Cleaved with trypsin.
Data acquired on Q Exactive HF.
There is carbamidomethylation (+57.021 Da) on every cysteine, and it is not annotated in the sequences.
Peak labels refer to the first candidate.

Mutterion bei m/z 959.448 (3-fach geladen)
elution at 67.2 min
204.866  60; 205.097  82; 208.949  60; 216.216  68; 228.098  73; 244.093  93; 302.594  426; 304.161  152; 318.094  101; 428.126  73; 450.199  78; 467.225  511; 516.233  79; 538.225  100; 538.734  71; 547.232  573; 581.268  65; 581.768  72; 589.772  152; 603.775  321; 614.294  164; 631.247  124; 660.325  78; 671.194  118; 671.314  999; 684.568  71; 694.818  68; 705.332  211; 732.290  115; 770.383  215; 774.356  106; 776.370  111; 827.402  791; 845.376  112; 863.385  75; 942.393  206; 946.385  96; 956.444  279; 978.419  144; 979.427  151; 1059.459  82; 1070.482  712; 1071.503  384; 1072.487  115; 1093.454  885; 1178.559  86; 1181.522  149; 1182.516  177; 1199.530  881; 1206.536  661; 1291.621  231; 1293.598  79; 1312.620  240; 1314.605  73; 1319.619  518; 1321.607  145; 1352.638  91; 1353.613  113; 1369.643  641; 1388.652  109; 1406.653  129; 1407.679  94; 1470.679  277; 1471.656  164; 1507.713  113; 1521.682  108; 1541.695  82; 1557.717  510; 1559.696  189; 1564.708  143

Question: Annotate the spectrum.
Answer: 304.161: y2+ | 467.225: y3+ | 614.294: y4+ | 671.314: y5+ | 770.383: y6+ | 827.402: y7+ | 956.444: y8+ | 1070.482: y9+ | 1199.530: y10+ | 1312.620: y11+ | 1369.643: y12+ | 1470.679: y13+ | 1557.717: y14+ | 205.097: b2+ | 705.332: b7+ | 776.370: b8+ | 978.419: b10+ | 1093.454: b11+ | 547.232: b11++ | 1206.536: b12+ | 603.775: b12++ | 1319.619: b13+ | 660.325: b13++ | 1406.653: b14+ | 1507.713: b15+ | 1564.708: b16+ | 450.199: y3-NH3+ | 1181.522: y10-H2O+ | 1182.516: y10-NH3+ | 845.376: b9-H2O+ | 538.225: b11-H2O++ | 1388.652: b14-H2O+ | 694.818: b14-H2O++ | 774.356: b16-NH3++ | 1291.621: a13+ | 244.093: internal EN | 318.094: internal SDD | 979.427: b10+ isotope

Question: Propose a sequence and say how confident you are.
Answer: FGSGRAEASDDLLSTGIENEGVGFYER
How sure: 99%

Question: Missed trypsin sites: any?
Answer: The enzyme failed to cut after R5, giving a count of 1.

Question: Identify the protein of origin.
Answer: Nephrocystin 3-like N-terminal domain-containing protein (ASPBRDRAFT_211648, A0A1L9U3L0), residues 2028 to 2054.